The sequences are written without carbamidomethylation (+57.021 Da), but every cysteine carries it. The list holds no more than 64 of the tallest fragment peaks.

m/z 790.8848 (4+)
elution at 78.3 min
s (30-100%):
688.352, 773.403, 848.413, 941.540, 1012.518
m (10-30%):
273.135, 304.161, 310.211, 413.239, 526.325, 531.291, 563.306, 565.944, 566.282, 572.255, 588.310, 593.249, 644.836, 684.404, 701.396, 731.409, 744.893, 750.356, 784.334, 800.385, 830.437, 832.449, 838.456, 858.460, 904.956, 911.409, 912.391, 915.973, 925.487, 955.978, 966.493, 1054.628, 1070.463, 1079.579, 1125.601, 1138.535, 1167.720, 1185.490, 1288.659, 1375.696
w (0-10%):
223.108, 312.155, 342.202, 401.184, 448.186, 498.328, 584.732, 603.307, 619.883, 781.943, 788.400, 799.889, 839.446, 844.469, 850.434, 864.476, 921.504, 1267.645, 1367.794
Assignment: (ac)-FKNWRDPDQTDGLGLSYLSSHIANVER
Conf.: 0.90
PTMs: acetylation on the N-terminus
Formula: C139H210N40O45
Monoisotopic mass: 3159.5374 Da
Precursor error: -8.6 ppm
Assigned peaks: y2 at 304.161, y5 at 588.310, y6 at 701.396, y7 at 838.456, y8 at 925.487, y9 at 1012.518, y10 at 1125.601, y10^2+ at 563.306, y11 at 1288.659, y11^2+ at 644.836, y12 at 1375.696, y12^2+ at 688.352, y13^2+ at 744.893, y14^2+ at 773.403, y16^2+ at 858.460, y17^2+ at 915.973, y18^2+ at 966.493, y23^3+ at 848.413, internal-NWRD at 572.255

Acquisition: The specimen is from Homo sapiens. Conditions of this sample: material: lung tissue; clinical group: lung adenocarcinoma tumor; method: nanoLC-MS/MS, Q Exactive Plus, data-dependent, label-free. The experiment used HCD for fragmentation.